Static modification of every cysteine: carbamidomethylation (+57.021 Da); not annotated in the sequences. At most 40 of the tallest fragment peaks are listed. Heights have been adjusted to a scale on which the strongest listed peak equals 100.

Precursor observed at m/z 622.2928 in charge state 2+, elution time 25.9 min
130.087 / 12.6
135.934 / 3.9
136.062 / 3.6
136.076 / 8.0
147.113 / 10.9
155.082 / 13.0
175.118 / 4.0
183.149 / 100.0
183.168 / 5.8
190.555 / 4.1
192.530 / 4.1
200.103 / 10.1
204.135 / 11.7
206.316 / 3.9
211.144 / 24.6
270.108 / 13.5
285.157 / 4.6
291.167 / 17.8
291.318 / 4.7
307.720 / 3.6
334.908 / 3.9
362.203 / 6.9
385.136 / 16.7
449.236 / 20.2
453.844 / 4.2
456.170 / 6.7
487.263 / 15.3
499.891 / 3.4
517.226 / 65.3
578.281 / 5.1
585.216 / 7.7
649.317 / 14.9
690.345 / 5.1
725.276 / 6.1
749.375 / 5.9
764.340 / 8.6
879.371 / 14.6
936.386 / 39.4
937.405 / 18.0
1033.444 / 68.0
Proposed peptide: PLPGDDAESASGK
Conf.: almost certain
Formula: C51H82N14O22
Calculated monoisotopic mass: 1242.5728 Da
Precursor mass error: -1.4 ppm
Intensity explained: 80%
Protein match: tRNA (guanine-N(7)-)-methyltransferase (trmB, Q1LJU9)
Location: 10-22
Protein's organism: Cupriavidus metallidurans
Neutral mass: 1242.571 Da
Specificity: one end was not made by the enzyme
Order not shown by the fragments: P1-L2
Explained peaks:
130.087: y1-NH3
147.113: y1
155.082: internal PG
183.149: a2
204.135: y2
211.144: b2
270.108: internal PGD
291.167: y3
362.203: y4
385.136: internal PGDD
449.236: y5
456.170: internal PGDDA
517.226: y11++
578.281: y6
585.216: internal PGDDAE
649.317: y7
764.340: y8
879.371: y9
936.386: y10
1033.444: y11

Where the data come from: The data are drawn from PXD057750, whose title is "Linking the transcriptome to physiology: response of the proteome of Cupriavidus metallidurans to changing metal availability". Organism(s): Cupriavidus metallidurans CH34. The sample: medium: Tris-buffered mineral salt medium with sodium gluconate. The protein sample was treated with trypsin for digestion. The instrument was Orbitrap Exploris 480, and the fragmentation method was HCD.